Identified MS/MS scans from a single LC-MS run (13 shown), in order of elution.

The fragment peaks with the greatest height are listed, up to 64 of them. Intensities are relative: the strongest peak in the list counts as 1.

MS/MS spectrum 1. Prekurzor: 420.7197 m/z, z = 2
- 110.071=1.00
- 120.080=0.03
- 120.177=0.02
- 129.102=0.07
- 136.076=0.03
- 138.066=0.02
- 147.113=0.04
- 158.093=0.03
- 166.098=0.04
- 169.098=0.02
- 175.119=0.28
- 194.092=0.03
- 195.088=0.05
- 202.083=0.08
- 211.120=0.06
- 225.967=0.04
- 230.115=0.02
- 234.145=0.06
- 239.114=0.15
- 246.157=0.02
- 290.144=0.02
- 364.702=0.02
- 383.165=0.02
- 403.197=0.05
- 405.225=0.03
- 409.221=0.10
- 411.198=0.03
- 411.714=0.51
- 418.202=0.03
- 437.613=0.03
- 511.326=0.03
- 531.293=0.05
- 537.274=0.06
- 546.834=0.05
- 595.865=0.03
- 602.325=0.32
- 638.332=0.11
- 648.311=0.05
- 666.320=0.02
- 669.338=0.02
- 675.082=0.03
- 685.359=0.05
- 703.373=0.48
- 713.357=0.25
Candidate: HTALQDR
Reliability: high
Mass error: -0.1 ppm | Bonds covered: 6 of 6 | Precursor neutral mass: 839.425 Da
Assignments: 175.119 [y1], 290.144 [y2], 418.202 [y3], 531.293 [y4], 602.325 [y5], 703.373 [y6], 239.114 [b2], 666.320 [b6], 158.093 [y1-NH3], 685.359 [y6-H2O], 405.225 [b4-H2O], 648.311 [b6-H2O], 211.120 [a2], 411.714 [p-H2O++], 110.071 [H immonium]

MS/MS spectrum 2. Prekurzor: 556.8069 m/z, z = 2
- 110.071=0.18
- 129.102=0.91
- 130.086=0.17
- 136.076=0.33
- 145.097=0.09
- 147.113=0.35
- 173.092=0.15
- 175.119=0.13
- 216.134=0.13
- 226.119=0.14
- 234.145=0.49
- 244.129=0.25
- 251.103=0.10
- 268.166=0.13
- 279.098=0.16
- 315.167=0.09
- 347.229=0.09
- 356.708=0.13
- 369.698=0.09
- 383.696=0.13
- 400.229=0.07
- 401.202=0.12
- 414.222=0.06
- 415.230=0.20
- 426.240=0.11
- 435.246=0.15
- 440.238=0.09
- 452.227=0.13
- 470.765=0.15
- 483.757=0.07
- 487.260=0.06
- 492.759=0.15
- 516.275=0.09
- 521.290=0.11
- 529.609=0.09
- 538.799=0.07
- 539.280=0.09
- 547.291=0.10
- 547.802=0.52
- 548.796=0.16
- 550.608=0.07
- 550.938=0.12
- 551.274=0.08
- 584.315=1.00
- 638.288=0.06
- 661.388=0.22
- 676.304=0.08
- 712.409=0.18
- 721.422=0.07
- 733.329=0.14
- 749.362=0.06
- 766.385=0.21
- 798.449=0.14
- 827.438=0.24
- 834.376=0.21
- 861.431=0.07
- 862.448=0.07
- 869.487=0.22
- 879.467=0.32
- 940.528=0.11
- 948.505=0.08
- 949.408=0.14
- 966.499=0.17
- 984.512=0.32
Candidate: KDAHSNLLSK
Reliability: high
Mass error: +0.6 ppm | Bonds covered: 7 of 9 | Precursor neutral mass: 1111.599 Da
Assignments: 147.113 [y1], 234.145 [y2], 347.229 [y3], 661.388 [y6], 798.449 [y7], 869.487 [y8], 435.246 [y8++], 984.512 [y9], 492.759 [y9++], 244.129 [b2], 315.167 [b3], 452.227 [b4], 766.385 [b7], 383.696 [b7++], 879.467 [b8], 440.238 [b8++], 966.499 [b9], 483.757 [b9++], 129.102 [y1-H2O], 130.086 [y1-NH3], 426.240 [y8-H2O++], 226.119 [b2-H2O], 749.362 [b7-NH3], 862.448 [b8-NH3], 216.134 [a2], 547.802 [p-H2O++], 110.071 [H immonium]

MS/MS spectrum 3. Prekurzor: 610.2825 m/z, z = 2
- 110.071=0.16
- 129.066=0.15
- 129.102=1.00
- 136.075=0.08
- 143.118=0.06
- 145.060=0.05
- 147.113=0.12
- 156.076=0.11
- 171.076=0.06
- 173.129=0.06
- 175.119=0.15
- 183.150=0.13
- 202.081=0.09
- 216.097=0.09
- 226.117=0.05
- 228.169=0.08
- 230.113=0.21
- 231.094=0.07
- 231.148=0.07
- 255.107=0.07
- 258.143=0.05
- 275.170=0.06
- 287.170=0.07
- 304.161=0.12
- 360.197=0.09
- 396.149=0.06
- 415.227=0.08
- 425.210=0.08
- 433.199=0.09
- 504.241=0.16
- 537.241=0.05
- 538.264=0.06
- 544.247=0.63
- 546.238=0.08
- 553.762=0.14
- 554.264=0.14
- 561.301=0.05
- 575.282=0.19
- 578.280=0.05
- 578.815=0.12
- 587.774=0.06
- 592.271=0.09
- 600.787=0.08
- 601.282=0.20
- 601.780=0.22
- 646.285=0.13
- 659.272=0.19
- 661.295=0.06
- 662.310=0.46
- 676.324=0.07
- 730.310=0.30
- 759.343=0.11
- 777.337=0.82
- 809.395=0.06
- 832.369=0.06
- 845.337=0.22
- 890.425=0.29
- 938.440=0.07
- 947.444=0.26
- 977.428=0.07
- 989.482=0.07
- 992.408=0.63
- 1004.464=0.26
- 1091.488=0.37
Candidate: GASGGLDSAAEER
Reliability: high
Mass error: +2.3 ppm | Bonds covered: 11 of 12 | Precursor neutral mass: 1218.550 Da
Assignments: 175.119 [y1], 304.161 [y2], 433.199 [y3], 504.241 [y4], 575.282 [y5], 662.310 [y6], 777.337 [y7], 890.425 [y8], 947.444 [y9], 1004.464 [y10], 1091.488 [y11], 129.066 [b2], 216.097 [b3], 537.241 [y11-H2O++], 255.107 [b4-H2O], 425.210 [b6-H2O], 202.081 [internal SGG], 230.113 [internal SAA]

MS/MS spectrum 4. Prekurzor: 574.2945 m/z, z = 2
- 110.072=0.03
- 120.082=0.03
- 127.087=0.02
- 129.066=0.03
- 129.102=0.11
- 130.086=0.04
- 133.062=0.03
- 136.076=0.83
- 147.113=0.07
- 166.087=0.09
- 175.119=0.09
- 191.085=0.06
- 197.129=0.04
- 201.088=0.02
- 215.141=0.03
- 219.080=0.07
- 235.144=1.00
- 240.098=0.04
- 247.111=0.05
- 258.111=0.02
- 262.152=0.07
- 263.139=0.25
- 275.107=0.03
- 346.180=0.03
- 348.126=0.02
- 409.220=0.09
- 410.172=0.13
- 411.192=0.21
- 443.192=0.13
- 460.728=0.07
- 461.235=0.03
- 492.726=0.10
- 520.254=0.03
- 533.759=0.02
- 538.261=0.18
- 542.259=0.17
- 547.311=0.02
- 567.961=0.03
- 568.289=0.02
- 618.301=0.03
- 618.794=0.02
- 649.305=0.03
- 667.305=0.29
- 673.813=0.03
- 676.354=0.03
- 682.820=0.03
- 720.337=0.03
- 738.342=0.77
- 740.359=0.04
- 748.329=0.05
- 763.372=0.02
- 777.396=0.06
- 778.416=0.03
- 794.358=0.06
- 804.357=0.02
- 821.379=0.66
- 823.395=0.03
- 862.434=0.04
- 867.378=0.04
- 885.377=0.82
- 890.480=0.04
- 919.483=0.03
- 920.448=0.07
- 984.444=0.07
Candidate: EQLTEAESLK
Reliability: fairly high
Mass error: -2.1 ppm | Bonds covered: 5 of 9 | Precursor neutral mass: 1146.574 Da
Assignments: 147.113 [y1], 547.311 [y5], 676.354 [y6], 777.396 [y7], 890.480 [y8], 258.111 [b2], 129.102 [y1-H2O], 130.086 [y1-NH3], 240.098 [b2-H2O], 984.444 [b9-NH3]
Looks chimeric with: YVM[Oxidation]AEEFSR [z=2] - 175.119 [y1], 262.152 [y2], 263.139 [b2], 409.220 [y3], 538.261 [y4], 667.305 [y5], 738.342 [y6], 885.377 [y7]

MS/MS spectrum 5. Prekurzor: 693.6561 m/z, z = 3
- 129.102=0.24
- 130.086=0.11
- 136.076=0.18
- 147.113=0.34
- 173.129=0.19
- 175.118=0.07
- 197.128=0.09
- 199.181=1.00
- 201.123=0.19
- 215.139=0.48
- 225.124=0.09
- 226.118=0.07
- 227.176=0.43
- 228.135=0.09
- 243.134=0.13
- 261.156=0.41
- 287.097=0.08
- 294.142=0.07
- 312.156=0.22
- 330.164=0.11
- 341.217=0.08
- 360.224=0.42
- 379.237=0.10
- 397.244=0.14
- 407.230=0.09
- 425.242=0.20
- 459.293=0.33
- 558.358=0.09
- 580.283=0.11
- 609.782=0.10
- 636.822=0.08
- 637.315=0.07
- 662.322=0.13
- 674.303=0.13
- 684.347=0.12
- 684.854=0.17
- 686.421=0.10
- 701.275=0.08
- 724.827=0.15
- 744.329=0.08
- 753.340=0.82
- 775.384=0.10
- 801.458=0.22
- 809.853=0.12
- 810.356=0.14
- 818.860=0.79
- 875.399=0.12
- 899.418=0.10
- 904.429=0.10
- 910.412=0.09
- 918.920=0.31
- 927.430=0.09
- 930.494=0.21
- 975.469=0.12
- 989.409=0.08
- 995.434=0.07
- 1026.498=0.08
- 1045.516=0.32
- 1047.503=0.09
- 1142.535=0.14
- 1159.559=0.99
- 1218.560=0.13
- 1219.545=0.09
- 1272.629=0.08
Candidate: ELSIMGTEGDAAEDKNEAAK
Reliability: high
Mass error: -0.4 ppm | Bonds covered: 11 of 19 | Precursor neutral mass: 2077.946 Da
Assignments: 147.113 [y1], 775.384 [y7], 904.429 [y8], 975.469 [y9], 1218.560 [y12], 609.782 [y12++], 674.303 [y13++], 724.827 [y14++], 753.340 [y15++], 818.860 [y16++], 875.399 [y17++], 918.920 [y18++], 243.134 [b2], 330.164 [b3], 129.102 [y1-H2O], 130.086 [y1-NH3], 201.123 [y2-NH3], 744.329 [y15-H2O++], 809.853 [y16-H2O++], 910.412 [y18-NH3++], 225.124 [b2-H2O], 312.156 [b3-H2O], 425.242 [b4-H2O], 215.139 [a2], 810.356 [y16-H2O++ isotope]

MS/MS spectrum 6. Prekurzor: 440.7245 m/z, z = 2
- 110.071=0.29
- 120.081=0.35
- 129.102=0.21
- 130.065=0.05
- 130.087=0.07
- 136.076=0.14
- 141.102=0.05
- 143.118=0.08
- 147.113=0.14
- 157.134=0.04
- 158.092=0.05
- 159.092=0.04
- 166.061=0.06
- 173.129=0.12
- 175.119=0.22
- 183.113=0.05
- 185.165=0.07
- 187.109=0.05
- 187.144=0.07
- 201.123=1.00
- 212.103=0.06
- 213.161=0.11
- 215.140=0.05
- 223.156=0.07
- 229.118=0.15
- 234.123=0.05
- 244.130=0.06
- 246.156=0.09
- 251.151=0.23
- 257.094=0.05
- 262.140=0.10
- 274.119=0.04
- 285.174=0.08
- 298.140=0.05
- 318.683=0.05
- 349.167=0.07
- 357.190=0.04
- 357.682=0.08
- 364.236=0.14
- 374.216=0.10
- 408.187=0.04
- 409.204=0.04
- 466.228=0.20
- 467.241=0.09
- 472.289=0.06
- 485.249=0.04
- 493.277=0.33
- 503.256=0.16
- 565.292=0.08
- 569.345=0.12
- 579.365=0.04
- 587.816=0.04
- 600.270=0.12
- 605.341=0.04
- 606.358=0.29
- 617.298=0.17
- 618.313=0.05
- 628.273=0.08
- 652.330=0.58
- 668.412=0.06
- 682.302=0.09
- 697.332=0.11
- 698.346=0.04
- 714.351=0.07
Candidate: DISVGFDK
Reliability: high
Mass error: +0.7 ppm | Bonds covered: 6 of 7 | Precursor neutral mass: 879.434 Da
Assignments: 147.113 [y1], 262.140 [y2], 409.204 [y3], 466.228 [y4], 565.292 [y5], 652.330 [y6], 229.118 [b2], 129.102 [y1-H2O], 130.087 [y1-NH3], 244.130 [y2-H2O], 298.140 [b3-H2O], 201.123 [a2], 120.081 [F immonium]

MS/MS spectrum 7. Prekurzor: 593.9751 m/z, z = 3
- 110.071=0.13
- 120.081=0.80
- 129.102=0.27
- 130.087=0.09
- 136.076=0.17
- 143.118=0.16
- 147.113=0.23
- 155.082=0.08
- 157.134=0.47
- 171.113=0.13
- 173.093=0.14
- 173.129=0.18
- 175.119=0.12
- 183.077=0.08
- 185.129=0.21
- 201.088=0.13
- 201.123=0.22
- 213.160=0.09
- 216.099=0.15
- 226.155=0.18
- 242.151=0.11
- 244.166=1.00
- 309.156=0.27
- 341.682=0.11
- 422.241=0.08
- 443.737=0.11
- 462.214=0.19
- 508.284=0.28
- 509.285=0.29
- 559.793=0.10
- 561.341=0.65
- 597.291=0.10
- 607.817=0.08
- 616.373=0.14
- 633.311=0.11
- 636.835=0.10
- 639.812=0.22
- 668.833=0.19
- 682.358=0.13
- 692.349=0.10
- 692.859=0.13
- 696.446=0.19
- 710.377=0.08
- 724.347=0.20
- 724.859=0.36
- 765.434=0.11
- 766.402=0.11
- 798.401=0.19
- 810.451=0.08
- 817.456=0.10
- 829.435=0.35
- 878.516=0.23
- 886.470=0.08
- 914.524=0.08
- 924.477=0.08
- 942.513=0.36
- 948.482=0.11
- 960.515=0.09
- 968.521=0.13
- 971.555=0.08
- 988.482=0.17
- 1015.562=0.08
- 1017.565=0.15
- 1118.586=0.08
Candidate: ALFGLYM[Oxidation]SASHIAASPK
Reliability: fairly high
Mass error: +0.5 ppm | Bonds covered: 7 of 16 | Precursor neutral mass: 1778.903 Da
Assignments: 147.113 [y1], 244.166 [y2], 810.451 [y8], 968.521 [y10], 639.812 [y12++], 724.859 [y14++], 798.401 [y15++], 185.129 [b2], 129.102 [y1-H2O], 130.087 [y1-NH3], 226.155 [y2-H2O], 607.817 [y12-CH4SO++], 766.402 [y15-CH4SO++], 157.134 [a2], 110.071 [H immonium], 120.081 [F immonium], 136.076 [Y immonium]

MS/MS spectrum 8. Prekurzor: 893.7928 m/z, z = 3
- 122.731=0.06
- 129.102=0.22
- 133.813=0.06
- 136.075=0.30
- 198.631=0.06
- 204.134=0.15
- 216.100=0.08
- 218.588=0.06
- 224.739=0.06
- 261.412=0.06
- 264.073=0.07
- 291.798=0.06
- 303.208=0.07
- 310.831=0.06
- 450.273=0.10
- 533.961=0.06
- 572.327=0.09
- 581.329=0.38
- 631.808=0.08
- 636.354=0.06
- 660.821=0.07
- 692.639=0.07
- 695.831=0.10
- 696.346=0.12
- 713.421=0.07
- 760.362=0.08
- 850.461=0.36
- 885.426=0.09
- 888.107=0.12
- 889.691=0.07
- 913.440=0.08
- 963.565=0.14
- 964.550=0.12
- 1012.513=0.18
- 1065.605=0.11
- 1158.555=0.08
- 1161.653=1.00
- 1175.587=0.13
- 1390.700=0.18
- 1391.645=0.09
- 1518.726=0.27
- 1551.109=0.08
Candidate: KYGGPPPESVYSGAQPTIGTEIFVGK
Reliability: fairly high
Mass error: -1.0 ppm | Bonds covered: 11 of 25 | Precursor neutral mass: 2678.357 Da
Assignments: 204.134 [y2], 303.208 [y3], 450.273 [y4], 850.461 [y8], 963.565 [y9], 1161.653 [y11], 581.329 [y11++], 913.440 [b9], 1012.513 [b10], 1175.587 [b11], 631.808 [b12++], 695.831 [b14++], 1518.726 [b15], 129.102 [y1-H2O], 572.327 [y11-H2O++], 636.354 [y12-H2O++], 1158.555 [b11-NH3], 888.107 [p-NH3+++], 216.100 [internal SGA], 136.075 [Y immonium]

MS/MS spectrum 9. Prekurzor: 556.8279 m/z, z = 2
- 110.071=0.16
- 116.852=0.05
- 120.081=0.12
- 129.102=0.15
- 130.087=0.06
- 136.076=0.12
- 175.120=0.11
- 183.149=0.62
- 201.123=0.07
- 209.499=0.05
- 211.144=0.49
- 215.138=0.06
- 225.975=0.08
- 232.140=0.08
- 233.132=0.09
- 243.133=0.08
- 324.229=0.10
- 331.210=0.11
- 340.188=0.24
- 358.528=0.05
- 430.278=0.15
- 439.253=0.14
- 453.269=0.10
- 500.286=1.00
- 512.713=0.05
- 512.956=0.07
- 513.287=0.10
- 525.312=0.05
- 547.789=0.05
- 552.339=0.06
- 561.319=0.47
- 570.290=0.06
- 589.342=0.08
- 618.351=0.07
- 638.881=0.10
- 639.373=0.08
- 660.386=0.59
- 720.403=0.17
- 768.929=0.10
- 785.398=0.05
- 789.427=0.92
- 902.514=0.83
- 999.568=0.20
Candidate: LPLEVMVVGR
Reliability: high
Mass error: -1.0 ppm | Bonds covered: 9 of 9 | Precursor neutral mass: 1111.641 Da
Assignments: 175.120 [y1], 232.140 [y2], 331.210 [y3], 430.278 [y4], 561.319 [y5], 660.386 [y6], 789.427 [y7], 902.514 [y8], 999.568 [y9], 500.286 [y9++], 211.144 [b2], 324.229 [b3], 453.269 [b4], 552.339 [b5], 183.149 [a2], 215.138 [internal LE-CO], 243.133 [internal LE], 340.188 [internal PLE], 439.253 [internal PLEV]

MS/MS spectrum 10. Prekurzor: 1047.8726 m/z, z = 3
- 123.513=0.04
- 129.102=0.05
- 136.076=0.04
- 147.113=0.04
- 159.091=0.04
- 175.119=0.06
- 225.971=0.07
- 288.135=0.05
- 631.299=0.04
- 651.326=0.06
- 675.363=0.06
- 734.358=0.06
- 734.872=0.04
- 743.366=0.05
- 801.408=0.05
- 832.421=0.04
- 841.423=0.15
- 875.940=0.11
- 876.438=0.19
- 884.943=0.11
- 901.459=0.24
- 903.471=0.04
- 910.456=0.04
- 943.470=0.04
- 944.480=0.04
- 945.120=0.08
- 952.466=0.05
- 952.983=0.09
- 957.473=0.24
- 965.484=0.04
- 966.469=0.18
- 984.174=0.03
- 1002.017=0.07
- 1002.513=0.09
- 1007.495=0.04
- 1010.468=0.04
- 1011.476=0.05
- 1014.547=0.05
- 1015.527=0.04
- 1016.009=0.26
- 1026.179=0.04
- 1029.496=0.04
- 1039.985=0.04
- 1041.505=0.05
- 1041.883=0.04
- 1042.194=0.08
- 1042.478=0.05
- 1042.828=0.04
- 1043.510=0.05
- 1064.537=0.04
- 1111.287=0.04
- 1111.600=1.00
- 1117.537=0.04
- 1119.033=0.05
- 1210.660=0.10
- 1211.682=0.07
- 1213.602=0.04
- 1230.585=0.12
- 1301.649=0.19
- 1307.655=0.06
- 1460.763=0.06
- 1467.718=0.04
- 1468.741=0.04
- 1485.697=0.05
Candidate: WTIQGEGHHAIAPSPVSYVPLPEAQLTDK
Reliability: fairly high
Mass error: +0.9 ppm | Bonds covered: 13 of 28 | Precursor neutral mass: 3140.596 Da
Assignments: 147.113 [y1], 675.363 [y6], 901.459 [y8], 1014.547 [y9], 1111.600 [y10], 1210.660 [y11], 1460.763 [y13], 288.135 [b2], 1117.537 [b10], 1230.585 [b11], 1301.649 [b12], 651.326 [b12++], 1485.697 [b14], 743.366 [b14++], 841.423 [b16++], 884.943 [b17++], 966.469 [b18++], 1016.009 [b19++], 1064.537 [b20++], 129.102 [y1-H2O], 1467.718 [b14-H2O], 734.358 [b14-H2O++], 832.421 [b16-H2O++], 875.940 [b17-H2O++], 876.438 [b17-NH3++], 957.473 [b18-H2O++], 1007.495 [b19-NH3++], 1041.883 [p-H2O+++], 1042.194 [p-NH3+++], 136.076 [Y immonium], 159.091 [W immonium]

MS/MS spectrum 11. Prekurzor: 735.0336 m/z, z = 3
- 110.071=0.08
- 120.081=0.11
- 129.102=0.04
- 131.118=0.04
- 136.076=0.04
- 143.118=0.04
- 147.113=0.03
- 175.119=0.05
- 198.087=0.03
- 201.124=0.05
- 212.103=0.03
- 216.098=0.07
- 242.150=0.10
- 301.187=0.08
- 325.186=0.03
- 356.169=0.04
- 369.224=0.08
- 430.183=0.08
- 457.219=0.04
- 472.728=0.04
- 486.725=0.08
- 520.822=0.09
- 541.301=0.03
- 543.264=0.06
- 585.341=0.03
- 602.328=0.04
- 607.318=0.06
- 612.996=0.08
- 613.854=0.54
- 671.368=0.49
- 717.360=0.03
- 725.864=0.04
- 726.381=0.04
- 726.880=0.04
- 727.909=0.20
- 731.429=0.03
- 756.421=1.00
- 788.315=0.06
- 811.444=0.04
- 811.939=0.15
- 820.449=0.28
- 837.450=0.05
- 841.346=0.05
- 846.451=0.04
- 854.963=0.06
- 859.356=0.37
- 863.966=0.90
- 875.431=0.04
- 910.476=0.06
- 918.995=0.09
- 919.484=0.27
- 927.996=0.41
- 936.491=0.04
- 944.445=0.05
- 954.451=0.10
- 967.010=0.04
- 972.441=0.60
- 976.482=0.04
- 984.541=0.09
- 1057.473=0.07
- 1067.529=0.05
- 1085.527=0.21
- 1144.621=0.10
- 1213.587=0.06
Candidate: EVQFSHLILC[Carbamidomethyl]TGTDGPFPGK
Reliability: fairly high
Mass error: +0.5 ppm | Bonds covered: 6 of 19 | Organism: Scophthalmus maximus | Precursor neutral mass: 2202.079 Da
Assignments: 147.113 [y1], 301.187 [y3], 602.328 [y6], 717.360 [y7], 875.431 [y9], 976.482 [y10], 129.102 [y1-H2O], 936.491 [b8-H2O], 201.124 [a2], 110.071 [H immonium], 120.081 [F immonium]

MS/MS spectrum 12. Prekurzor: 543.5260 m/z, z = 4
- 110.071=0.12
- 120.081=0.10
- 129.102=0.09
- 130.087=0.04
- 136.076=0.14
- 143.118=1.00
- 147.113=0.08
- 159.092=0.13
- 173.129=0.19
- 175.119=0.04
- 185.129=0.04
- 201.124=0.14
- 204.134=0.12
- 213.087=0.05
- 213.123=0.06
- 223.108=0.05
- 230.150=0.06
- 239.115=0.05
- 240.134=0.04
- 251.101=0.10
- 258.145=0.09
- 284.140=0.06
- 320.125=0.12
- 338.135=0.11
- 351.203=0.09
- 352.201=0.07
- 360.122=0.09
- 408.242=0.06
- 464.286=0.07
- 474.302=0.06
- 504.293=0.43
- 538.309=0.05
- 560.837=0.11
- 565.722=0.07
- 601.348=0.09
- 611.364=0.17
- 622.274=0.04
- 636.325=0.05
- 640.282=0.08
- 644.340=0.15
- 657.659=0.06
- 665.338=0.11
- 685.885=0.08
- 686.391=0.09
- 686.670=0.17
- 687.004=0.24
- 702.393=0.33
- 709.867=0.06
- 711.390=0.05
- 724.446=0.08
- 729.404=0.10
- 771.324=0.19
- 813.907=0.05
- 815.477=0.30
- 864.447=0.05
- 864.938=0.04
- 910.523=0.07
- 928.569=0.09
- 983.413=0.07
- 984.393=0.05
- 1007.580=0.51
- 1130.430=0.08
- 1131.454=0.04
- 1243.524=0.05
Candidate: ISGWTHAMPDM[Oxidation]IITHLFGK
Reliability: high
Mass error: +2.1 ppm | Bonds covered: 15 of 18 | Precursor neutral mass: 2170.075 Da
Assignments: 147.113 [y1], 204.134 [y2], 351.203 [y3], 464.286 [y4], 601.348 [y5], 702.393 [y6], 815.477 [y7], 408.242 [y7++], 928.569 [y8], 538.309 [y9++], 644.340 [y11++], 709.867 [y12++], 813.907 [y14++], 657.659 [y17+++], 686.670 [y18+++], 201.124 [b2], 258.145 [b3], 1243.524 [b11], 622.274 [b11++], 129.102 [y1-H2O], 130.087 [y1-NH3], 240.134 [b3-H2O], 173.129 [a2], 230.150 [a3], 352.201 [internal ITH], 360.122 [internal PDM[Oxidation]], 110.071 [H immonium], 120.081 [F immonium], 159.092 [W immonium], 687.004 [y18+++ isotope]

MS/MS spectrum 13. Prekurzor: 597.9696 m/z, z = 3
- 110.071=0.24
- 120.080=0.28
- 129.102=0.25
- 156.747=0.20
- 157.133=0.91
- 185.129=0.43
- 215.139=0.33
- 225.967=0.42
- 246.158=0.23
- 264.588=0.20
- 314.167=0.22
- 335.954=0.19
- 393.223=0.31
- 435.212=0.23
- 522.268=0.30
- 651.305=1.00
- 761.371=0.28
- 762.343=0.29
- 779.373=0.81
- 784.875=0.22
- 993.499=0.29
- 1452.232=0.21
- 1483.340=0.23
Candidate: ALEVAWETLQEEFAR
Reliability: high
Mass error: +1.7 ppm | Bonds covered: 8 of 14 | Precursor neutral mass: 1790.887 Da
Assignments: 246.158 [y2], 393.223 [y3], 522.268 [y4], 651.305 [y5], 779.373 [y6], 993.499 [y8], 185.129 [b2], 314.167 [b3], 761.371 [y6-H2O], 762.343 [y6-NH3], 157.133 [a2], 215.139 [internal TL], 120.080 [F immonium]

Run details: Material from Scophthalmus maximus was analysed. Experimental condition: material: liver lipid droplets; time: 48 hours post-injection; treatment: PBS injection (control). Protease for the digest: trypsin. Recorded with HCD fragmentation (instrument: Q Exactive HF).